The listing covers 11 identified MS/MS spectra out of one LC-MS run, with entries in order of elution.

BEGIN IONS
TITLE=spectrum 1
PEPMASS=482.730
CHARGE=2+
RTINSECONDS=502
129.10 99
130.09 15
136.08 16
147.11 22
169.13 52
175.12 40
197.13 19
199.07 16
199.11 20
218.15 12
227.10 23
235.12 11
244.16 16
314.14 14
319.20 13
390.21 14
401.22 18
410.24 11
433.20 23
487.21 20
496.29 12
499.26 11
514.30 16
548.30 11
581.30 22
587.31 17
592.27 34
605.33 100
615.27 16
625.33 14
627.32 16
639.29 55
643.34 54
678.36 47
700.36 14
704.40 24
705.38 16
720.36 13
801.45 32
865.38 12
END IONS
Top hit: VPEPC[+58.0055]HPK
ID confidence: 90%
Neutral mass: 963.445 Da
Peak labels: 147.11 y1 | 244.16 y2 | 639.29 y5 | 865.38 y7 | 433.20 y7^2+ | 197.13 b2 | 129.10 y1-H2O | 130.09 y1-NH3 | 169.13 a2

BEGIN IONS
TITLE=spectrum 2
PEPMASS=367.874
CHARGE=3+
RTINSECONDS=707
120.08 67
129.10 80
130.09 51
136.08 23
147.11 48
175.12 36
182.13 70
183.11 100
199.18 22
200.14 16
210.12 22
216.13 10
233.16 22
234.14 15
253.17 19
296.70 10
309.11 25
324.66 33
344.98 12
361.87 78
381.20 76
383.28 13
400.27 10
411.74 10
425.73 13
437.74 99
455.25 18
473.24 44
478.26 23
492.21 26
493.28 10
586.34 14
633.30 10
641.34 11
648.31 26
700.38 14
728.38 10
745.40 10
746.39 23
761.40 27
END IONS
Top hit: QVLIRPC[+58.0055]SK
ID confidence: 90%
Neutral mass: 1100.600 Da
Peak labels: 147.11 y1 | 234.14 y2 | 492.21 y4 | 648.31 y5 | 324.66 y5^2+ | 761.40 y6 | 381.20 y6^2+ | 437.74 y7^2+ | 478.26 b8^2+ | 129.10 y1-H2O | 130.09 y1-NH3 | 216.13 y2-H2O | 210.12 b2-H2O | 296.70 b5-H2O^2+ | 425.73 b7-H2O^2+ | 200.14 a2 | 361.87 prec-H2O^3+ | 383.28 internal LIR

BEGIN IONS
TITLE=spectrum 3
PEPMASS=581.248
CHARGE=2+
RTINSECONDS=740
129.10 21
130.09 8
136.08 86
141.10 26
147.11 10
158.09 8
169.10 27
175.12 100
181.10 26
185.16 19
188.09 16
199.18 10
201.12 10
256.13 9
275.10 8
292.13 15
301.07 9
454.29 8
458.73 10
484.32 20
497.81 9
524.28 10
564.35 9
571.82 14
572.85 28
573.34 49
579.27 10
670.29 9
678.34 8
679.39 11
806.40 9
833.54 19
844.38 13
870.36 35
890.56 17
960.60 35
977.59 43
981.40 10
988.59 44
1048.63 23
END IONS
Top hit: YQAEC[+58.0055]SQFK
ID confidence: 90%
Neutral mass: 1160.481 Da
Peak labels: 147.11 y1 | 670.29 y5 | 870.36 y7 | 292.13 b2 | 129.10 y1-H2O | 130.09 y1-NH3 | 981.40 y8-NH3 | 275.10 b2-NH3 | 136.08 immonium Y

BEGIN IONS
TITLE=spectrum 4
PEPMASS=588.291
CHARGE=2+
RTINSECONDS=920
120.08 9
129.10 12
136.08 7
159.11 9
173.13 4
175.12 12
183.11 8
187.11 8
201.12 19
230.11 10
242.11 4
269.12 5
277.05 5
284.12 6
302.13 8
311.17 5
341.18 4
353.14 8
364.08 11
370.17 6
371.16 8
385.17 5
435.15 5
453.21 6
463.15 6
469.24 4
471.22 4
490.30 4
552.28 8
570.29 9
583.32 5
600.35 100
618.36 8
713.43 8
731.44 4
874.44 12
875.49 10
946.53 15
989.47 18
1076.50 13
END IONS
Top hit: VSDC[+58.0055]IPLSQR
ID confidence: 90%
Neutral mass: 1174.567 Da
Peak labels: 175.12 y1 | 600.35 y5 | 713.43 y6 | 874.44 y7 | 989.47 y8 | 1076.50 y9 | 187.11 b2 | 302.13 b3 | 463.15 b4 | 583.32 y5-NH3 | 284.12 b3-H2O | 159.11 a2 | 435.15 a4 | 173.13 internal LS-CO | 183.11 internal LS-H2O | 201.12 internal LS | 277.05 internal DC[+58.0055] | 364.08 internal SDC[+58.0055]

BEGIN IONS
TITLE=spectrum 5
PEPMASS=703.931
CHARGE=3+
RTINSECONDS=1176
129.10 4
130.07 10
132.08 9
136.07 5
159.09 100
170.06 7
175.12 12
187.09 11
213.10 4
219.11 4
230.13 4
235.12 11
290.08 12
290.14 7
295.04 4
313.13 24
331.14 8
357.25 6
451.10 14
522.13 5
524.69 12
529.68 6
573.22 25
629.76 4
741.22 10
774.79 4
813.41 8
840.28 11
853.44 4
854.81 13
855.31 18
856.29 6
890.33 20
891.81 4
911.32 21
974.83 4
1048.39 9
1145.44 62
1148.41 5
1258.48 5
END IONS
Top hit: GSWAC[+58.0055]C[+58.0055]QLPHAVC[+58.0055]C[+58.0055]EDR
ID confidence: 90%
Neutral mass: 2108.771 Da
Peak labels: 175.12 y1 | 290.14 y2 | 741.22 y5 | 840.28 y6 | 911.32 y7 | 1048.39 y8 | 524.69 y8^2+ | 1145.44 y9 | 573.22 y9^2+ | 629.76 y10^2+ | 854.81 y13^2+ | 890.33 y14^2+ | 331.14 b3 | 313.13 b3-H2O | 235.12 internal PH | 290.08 internal C[+58.0055]Q | 451.10 internal C[+58.0055]C[+58.0055]Q | 159.09 immonium W | 855.31 y13^2+ isotope

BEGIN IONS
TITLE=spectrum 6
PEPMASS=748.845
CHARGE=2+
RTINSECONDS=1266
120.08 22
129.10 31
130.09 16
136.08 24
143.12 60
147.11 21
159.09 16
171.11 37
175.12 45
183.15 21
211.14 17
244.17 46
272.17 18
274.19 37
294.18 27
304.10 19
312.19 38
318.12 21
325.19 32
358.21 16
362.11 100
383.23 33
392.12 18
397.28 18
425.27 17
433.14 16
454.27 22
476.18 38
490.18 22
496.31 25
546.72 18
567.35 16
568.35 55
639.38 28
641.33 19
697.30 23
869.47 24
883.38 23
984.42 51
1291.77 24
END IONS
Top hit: GLENVTWYTC[+58.0055]PR
ID confidence: 90%
Neutral mass: 1495.675 Da
Peak labels: 175.12 y1 | 272.17 y2 | 697.30 y5 | 883.38 y6 | 984.42 y7 | 171.11 b2 | 143.12 a2 | 136.08 immonium Y | 159.09 immonium W

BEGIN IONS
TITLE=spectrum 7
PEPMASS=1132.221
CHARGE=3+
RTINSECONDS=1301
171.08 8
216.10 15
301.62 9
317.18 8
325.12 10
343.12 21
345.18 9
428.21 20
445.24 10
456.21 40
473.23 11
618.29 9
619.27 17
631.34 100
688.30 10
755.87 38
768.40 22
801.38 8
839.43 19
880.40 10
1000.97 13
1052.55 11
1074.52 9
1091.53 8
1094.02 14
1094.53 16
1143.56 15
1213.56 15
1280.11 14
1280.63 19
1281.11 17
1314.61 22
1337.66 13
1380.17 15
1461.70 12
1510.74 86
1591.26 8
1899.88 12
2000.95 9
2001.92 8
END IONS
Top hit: QSSGLYSLSSVVSVTSSSQPVTC[+58.0055]NVAHPATNTK
ID confidence: 90%
Neutral mass: 3393.641 Da
Peak labels: 631.34 y6 | 768.40 y7 | 839.43 y8 | 1052.55 y10 | 1213.56 y11 | 1314.61 y12 | 1510.74 y14 | 755.87 y14^2+ | 1899.88 y18 | 2000.95 y19 | 1000.97 y19^2+ | 1094.02 y21^2+ | 1143.56 y22^2+ | 1280.11 y25^2+ | 1380.17 y27^2+ | 1461.70 y28^2+ | 216.10 b2 | 473.23 b5 | 345.18 y3-NH3 | 445.24 y4-H2O | 343.12 b4-NH3 | 456.21 b5-NH3 | 618.29 b6-H2O | 619.27 b6-NH3 | 1091.53 b11-H2O

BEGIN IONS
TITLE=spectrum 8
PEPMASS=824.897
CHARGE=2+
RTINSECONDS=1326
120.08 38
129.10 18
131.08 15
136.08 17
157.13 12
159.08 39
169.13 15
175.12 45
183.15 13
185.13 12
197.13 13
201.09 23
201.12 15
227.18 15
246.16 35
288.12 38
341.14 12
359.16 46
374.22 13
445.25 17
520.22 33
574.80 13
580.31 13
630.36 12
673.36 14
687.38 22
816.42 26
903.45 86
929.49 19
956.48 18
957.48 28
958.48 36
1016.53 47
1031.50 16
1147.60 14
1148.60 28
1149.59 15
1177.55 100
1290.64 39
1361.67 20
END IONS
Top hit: SAEALC[+58.0055]LSEELAQAR
ID confidence: 90%
Neutral mass: 1647.779 Da
Peak labels: 175.12 y1 | 246.16 y2 | 374.22 y3 | 445.25 y4 | 687.38 y6 | 816.42 y7 | 903.45 y8 | 1016.53 y9 | 1177.55 y10 | 1290.64 y11 | 1361.67 y12 | 159.08 b2 | 288.12 b3 | 359.16 b4 | 341.14 b4-H2O | 131.08 a2 | 157.13 internal AL-CO | 185.13 internal AL | 201.09 internal AE | 201.12 internal LS

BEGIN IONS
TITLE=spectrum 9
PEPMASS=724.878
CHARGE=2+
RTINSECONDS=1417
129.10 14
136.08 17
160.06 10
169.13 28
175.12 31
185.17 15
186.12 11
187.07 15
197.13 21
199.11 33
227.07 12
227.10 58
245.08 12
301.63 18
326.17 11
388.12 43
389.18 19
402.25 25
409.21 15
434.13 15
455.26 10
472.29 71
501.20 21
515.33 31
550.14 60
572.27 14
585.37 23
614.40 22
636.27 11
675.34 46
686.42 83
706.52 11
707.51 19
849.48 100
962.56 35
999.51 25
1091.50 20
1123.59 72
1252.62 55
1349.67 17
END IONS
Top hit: VPEC[+58.0055]LYTLPSLR
ID confidence: 90%
Neutral mass: 1447.741 Da
Peak labels: 175.12 y1 | 472.29 y4 | 585.37 y5 | 686.42 y6 | 849.48 y7 | 962.56 y8 | 1123.59 y9 | 1252.62 y10 | 1349.67 y11 | 675.34 y11^2+ | 197.13 b2 | 326.17 b3 | 455.26 y4-NH3 | 169.13 a2 | 199.11 internal PE-CO | 227.10 internal PE | 388.12 internal PEC[+58.0055] | 501.20 internal PEC[+58.0055]L | 136.08 immonium Y

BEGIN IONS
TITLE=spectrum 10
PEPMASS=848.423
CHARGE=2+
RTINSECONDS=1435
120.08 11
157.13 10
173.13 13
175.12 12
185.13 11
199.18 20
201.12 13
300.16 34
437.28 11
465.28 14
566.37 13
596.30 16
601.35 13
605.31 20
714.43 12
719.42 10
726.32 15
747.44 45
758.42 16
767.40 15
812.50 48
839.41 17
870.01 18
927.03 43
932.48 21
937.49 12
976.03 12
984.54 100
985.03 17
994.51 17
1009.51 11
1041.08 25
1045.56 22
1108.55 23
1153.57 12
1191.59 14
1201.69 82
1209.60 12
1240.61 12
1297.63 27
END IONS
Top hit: ALDVGSGSGILTAC[+58.0055]FAR
ID confidence: 90%
Neutral mass: 1694.831 Da
Peak labels: 175.12 y1 | 726.32 y6 | 839.41 y7 | 1009.51 y9 | 1153.57 y11 | 1240.61 y12 | 1297.63 y13 | 185.13 b2 | 300.16 b3 | 157.13 a2 | 120.08 immonium F

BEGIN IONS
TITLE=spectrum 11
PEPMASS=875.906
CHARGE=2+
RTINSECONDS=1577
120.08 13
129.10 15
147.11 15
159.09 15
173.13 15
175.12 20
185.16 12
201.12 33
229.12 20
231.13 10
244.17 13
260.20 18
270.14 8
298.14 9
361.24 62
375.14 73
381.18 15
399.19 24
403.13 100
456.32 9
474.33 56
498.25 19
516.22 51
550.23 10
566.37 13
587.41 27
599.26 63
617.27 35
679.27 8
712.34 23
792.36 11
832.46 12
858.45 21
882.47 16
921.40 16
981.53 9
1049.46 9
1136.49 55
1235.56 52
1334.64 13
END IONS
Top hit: DLSTVVSQELEC[+58.0055]VDR
ID confidence: 90%
Neutral mass: 1749.797 Da
Peak labels: 175.12 y1 | 550.23 y4 | 679.27 y5 | 792.36 y6 | 921.40 y7 | 1049.46 y8 | 1136.49 y9 | 1235.56 y10 | 1334.64 y11 | 229.12 b2 | 298.14 b3-H2O | 399.19 b4-H2O | 498.25 b5-H2O | 201.12 a2

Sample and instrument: Organism(s): Mus musculus. Immunoprecipitation-mass spectrometry with an anti-ASC antibody was used to find proteins that interact with ASC during NLRP3 inflammasome stimulation. Wild-type and Asc knockout mouse bone marrow-derived macrophages were stimulated with LPS and ATP. The knockout IP serves as the background control. BMDMs primed with LPS (500 ng/mL, 4 h) then ATP (5 mM, 20 min); lysates immunoprecipitated with anti-ASC antibody; LC-MS/MS on Q Exactive HF. Recorded for this sample: material: bone marrow-derived macrophages; genotype: Asc knockout; treatment: LPS plus ATP; dose: LPS 500 ng/mL, ATP 5 mM; extract: anti-ASC immunoprecipitation. Peptides were generated by digestion with trypsin. The instrument in this experiment was Q Exactive HF; ions were fragmented by HCD.